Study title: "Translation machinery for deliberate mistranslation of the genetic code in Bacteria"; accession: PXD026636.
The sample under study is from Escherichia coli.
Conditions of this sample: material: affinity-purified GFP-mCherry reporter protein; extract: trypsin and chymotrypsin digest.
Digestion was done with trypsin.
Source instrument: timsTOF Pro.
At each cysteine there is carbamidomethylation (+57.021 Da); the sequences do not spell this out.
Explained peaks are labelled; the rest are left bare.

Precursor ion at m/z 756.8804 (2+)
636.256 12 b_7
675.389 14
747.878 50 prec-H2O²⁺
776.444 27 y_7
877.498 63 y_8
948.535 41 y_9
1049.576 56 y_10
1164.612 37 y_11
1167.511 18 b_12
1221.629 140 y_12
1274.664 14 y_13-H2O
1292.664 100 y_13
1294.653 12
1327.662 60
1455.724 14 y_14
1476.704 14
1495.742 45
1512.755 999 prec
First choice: GYAGDTATTSEIKAK, secure
Modified residues: none; Formula: C64H105N17O25; Calculated monoisotopic mass: 1511.7468 Da; Mass error: -0.3 ppm; Cleavages seen: 9 of 14; Protein match: Osmotically-inducible protein Y (osmY, P0AFH8); Position in protein: 131-145; Neutral mass: 1511.746 Da